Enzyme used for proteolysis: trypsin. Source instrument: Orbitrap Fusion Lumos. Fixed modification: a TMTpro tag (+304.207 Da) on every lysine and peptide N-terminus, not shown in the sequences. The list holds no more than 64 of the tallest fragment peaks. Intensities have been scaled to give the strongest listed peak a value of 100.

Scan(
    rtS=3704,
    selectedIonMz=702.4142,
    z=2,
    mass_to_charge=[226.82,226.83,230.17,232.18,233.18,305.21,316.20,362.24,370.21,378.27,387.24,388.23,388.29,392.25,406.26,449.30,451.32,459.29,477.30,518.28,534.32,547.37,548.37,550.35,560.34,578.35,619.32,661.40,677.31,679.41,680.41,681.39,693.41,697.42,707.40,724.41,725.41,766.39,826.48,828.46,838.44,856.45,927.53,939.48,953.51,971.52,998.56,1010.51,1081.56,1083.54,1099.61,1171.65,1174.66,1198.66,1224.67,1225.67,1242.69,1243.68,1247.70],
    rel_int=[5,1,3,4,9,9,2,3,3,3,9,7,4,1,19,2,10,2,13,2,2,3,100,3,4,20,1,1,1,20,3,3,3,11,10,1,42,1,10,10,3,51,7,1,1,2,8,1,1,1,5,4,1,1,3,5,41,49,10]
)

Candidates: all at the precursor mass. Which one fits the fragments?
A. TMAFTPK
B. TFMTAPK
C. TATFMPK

TATFMPK, labeled C. Totals of matched b and y ions: 6 for A, 6 for B and 12 for C.

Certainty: very strong, 99%
Assignments: intact tag at 305.21, a1 at 378.27, b1 at 406.26, a2 at 449.30, y1 at 451.32, b2-H2O at 459.29, b2 at 477.30, y2 at 548.37, a3 at 550.35, b3-H2O at 560.34, b3 at 578.35, y3-H2O at 661.40, y3 at 679.41, parent-H2O^2 at 693.41, a4 at 697.42, b4-H2O at 707.40, b4 at 725.41, y4 at 826.48, a5 at 828.46, b5-H2O at 838.44, b5 at 856.45, y5 at 927.53, b6 at 953.51, y6 at 998.56